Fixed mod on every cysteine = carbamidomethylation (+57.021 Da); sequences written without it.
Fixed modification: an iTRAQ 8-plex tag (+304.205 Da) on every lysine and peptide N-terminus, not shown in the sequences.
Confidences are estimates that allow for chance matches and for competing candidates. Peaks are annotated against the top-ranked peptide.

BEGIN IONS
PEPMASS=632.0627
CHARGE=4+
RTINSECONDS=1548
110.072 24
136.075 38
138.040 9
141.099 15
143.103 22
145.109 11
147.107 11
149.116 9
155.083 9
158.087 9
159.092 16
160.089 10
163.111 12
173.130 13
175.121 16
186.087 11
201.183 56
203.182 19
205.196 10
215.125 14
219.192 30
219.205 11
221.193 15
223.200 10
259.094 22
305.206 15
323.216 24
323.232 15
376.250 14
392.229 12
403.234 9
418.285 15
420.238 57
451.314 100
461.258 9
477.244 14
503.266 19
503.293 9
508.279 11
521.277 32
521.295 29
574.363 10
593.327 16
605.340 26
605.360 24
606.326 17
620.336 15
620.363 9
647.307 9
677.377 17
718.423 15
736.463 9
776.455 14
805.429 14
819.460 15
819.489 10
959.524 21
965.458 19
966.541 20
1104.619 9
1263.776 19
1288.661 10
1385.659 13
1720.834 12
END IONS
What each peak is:
- 420.238: b1
- 136.075: immonium Y
- 521.295: b2
- 605.340: y5
- 110.072: immonium H
- 966.541: y8
- 677.377: b4
- 175.121: y1
- 718.423: y6
- 819.460: y7
- 805.429: b5
- 1720.834: y14
- 508.279: y4
- 620.363: b3
Putative peptide: DTVGQYESHTHFTLPGLYR (99%)
Mods: only the fixed ones | Elemental formula: C107[13C]7H169N30[15N]O34 | Monoisotopic mass: 2524.2653 Da | Intensity explained: 26% | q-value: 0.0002

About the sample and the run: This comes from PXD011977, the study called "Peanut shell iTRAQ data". organism=Arachis hypogaea. The sample: run type: fraction series; material: shell; extract: high-pH reversed-phase peptide fraction; itraq channels: mixed treatment conditions. Digestion protease: trypsin. Instrument: TripleTOF 5600.